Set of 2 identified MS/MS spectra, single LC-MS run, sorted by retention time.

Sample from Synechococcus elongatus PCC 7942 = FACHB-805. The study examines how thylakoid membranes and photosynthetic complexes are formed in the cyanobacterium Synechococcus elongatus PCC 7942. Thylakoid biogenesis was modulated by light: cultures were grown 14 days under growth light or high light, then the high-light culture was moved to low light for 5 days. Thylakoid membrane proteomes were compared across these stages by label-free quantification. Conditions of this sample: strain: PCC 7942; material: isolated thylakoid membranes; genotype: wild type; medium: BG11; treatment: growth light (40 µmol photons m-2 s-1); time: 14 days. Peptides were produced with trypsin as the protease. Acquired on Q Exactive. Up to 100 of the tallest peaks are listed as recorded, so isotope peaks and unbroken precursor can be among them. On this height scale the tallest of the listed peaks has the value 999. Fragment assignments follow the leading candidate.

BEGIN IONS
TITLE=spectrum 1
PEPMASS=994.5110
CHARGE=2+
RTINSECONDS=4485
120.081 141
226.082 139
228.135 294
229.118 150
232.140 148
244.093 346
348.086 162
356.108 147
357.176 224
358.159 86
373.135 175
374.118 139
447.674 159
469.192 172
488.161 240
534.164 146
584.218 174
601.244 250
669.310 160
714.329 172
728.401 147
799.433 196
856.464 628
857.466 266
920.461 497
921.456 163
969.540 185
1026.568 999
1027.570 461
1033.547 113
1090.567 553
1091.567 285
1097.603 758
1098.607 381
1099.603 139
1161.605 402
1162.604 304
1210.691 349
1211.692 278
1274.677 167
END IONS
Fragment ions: 228.135 is b2+; 232.140 is y2+; 356.108 is internal EED-H2O; 357.176 is b3+; 358.159 is internal EDL; 373.135 is internal NEE; 374.118 is internal EED; 469.192 is b4-NH3+; 488.161 is internal NEED; 584.218 is b5-NH3+; 601.244 is b5+; 714.329 is b6+; 728.401 is y7-CH4SO+; 856.464 is y9-CH4SO+; 857.466 is y9-CH4SO+ 13C; 920.461 is y9+; 921.456 is y9+ 13C; 969.540 is y10-CH4SO+; 1026.568 is y11-CH4SO+; 1027.570 is y11-CH4SO+ 13C; 1033.547 is y10+; 1090.567 is y11+; 1091.567 is y11+ 13C; 1097.603 is y12-CH4SO+; 1098.607 is y12-CH4SO+ 13C; 1099.603 is y12-CH4SO+ 13C2; 1161.605 is y12+; 1162.604 is y12+ 13C; 1210.691 is y13-CH4SO+; 1211.692 is y13-CH4SO+ 13C; 1274.677 is y13+
Call: LNEEDLLAGLGATLQM(+15.99)AGR [0.99]
PTMs: oxidation on M16 | Precursor error: +1.5 ppm | Cleavages seen: 9 of 18

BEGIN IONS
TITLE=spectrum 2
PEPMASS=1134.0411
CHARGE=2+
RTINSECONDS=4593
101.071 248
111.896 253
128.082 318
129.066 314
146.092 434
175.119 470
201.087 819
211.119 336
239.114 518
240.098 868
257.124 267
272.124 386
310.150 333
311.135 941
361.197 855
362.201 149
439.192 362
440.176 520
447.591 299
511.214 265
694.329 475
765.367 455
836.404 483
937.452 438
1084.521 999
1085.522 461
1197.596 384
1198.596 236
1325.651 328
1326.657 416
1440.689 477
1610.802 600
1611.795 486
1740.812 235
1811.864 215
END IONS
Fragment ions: 101.071 is a1+; 129.066 is internal AG; 175.119 is y1+; 201.087 is internal AE; 239.114 is b2-H2O+; 240.098 is b2-NH3+; 257.124 is b2+; 272.124 is internal AEA; 310.150 is b3-H2O+; 311.135 is b3-NH3+; 361.197 is y2+; 362.201 is y2+ 13C; 439.192 is b4-H2O+; 440.176 is b4-NH3+; 511.214 is b5-NH3+; 694.329 is y5+; 765.367 is y6+; 836.404 is y7+; 937.452 is y8+; 1084.521 is y9+; 1085.522 is y9+ 13C; 1197.596 is y10+; 1198.596 is y10+ 13C; 1325.651 is y11+; 1326.657 is y11+ 13C; 1440.689 is y12+; 1610.802 is y14+; 1611.795 is y14+ 13C
Call: QQAEAEGLDQIFTAAGFEWR [0.99]
PTMs: none | Precursor error: +1.0 ppm | Cleavages seen: 12 of 19 | Protein match: 3-isopropylmalate dehydratase large subunit (leuC, Q31LZ1) | Protein positions: 384-403